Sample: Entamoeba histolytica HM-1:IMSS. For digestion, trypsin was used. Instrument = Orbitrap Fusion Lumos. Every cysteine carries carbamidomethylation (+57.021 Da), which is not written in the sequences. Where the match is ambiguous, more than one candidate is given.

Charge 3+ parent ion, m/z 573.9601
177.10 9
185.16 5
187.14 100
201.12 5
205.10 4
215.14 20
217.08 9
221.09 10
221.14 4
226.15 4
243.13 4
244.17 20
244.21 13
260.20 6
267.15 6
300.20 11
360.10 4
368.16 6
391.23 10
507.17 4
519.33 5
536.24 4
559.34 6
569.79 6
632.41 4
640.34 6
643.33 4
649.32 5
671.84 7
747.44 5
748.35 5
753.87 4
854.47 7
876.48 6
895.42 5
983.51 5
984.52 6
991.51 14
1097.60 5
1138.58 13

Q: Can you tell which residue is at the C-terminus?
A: It is lysine (K).

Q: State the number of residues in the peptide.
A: Number of residues: 14.

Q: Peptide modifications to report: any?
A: None.

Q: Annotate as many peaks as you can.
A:
| m/z | ion |
|---|---|
| 244.17 | y(2) |
| 391.23 | y(3) |
| 519.33 | y(4) |
| 632.41 | y(5) |
| 747.44 | y(6) |
| 876.48 | y(7) |
| 991.51 | y(8) |
| 1138.58 | y(9) |
| 569.79 | y(9)^2 |
| 643.33 | y(10)^2 |
| 671.84 | y(11)^2 |
| 215.14 | b(2) |
| 226.15 | y(2)-H2O |
| 187.14 | a(2) |
| 177.10 | int(GF-CO) |
| 205.10 | int(GF) |
| 221.09 | int(YG) |
| 360.10 | int(DED) |
| 368.16 | int(YGF) |
| 507.17 | int(FDED) |

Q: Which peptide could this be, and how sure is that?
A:
1) TLYGFFDEDIKFPK	99%
Likely interfering peptide: YDKELVESEVLETINEHLK (4+), giving y(2) 260.20, b(4) 536.24, y(5) 640.34, b(5) 649.32, y(7) 854.47, y(8) 983.51